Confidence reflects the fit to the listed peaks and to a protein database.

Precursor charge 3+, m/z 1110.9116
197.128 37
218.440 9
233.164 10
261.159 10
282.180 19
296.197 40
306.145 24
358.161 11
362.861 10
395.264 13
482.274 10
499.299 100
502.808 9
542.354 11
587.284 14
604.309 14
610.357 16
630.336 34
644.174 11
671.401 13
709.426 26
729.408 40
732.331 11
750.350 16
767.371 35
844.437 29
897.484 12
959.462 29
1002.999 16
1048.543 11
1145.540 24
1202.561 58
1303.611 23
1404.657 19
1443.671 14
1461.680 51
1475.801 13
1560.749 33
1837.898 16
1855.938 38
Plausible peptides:
* SAFLANYPALIASGVPVVVGTTGWDDVMPQVR	confident
PTMs: none
Chemical formula: C152H236N38O44S
Calculated monoisotopic mass: 3329.7118 Da
Share of listed intensity explained: 82%
Bonds covered: 16 of 31
From protein: 4-hydroxy-tetrahydrodipicolinate reductase (dapB, Q8KBD8)
Residues: 55-86
Taxon: Chlorobaculum tepidum
Observed mass: 3329.713 Da
Residues the ladder does not order: S1-F3, L4-N6, P8-L10, I11-V15, P16-V18, P29-R32
Fragment matches:
197.128: int VP
233.164: int FL-CO
261.159: int FL
282.180: int PAL
296.197: int VPV
306.145: b3
395.264: int PALI
482.274: y4-NH3
499.299: y4
587.284: b6-NH3
604.309: b6
630.336: y5
729.408: y6
750.350: b7-NH3
767.371: b7
844.437: y7
959.462: y8
1048.543: b10
1145.540: y9
1202.561: y10
1303.611: y11
1404.657: y12
1443.671: y13-H2O
1461.680: y13
1475.801: b15
1560.749: y14
1855.938: y17

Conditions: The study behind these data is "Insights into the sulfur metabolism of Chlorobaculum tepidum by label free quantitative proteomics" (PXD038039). Material from Chlorobaculum tepidum TLS was analysed. The sample: material: whole cell lysate; time: 40 hours post incubation. Protease used: trypsin. Fragmentation = HCD.